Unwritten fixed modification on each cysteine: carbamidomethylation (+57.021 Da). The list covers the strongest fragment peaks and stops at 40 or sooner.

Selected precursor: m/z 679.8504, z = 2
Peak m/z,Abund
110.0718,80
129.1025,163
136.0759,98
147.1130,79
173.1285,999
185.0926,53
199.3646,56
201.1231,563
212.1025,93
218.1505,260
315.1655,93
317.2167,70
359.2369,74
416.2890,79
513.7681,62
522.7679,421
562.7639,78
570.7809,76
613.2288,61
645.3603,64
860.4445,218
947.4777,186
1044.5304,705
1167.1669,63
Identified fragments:
y1 147.1130
y2 218.1505
y3 317.2167
y4 416.2890
y6 645.3603
y8 860.4445
y9 947.4777
y10 1044.5304
y10++ 522.7679
b2 201.1231
b3 315.1655
y1-H2O 129.1025
y10-H2O++ 513.7681
y11-H2O++ 570.7809
a2 173.1285
internal PS 185.0926
internal NP 212.1025
Candidate peptides:
1. SLNPSNTNDVVAK (confidence 99%)
Modifications: none
Formula: C56H95N17O22
Calculated mass: 1357.6838 Da
Error: +1.8 ppm
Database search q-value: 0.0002
Measured neutral mass: 1357.686 Da
Cleavage: one end was not made by the enzyme

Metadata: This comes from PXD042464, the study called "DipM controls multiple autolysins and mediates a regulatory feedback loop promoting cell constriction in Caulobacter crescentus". The biological source of the sample is Caulobacter vibrioides. The sample: strain: NA1000 derivative; material: cells; extract: anti-FLAG co-immunoprecipitation after formaldehyde crosslinking. The sample was digested using trypsin. The spectra come from Q Exactive Plus, and fragmentation was by HCD.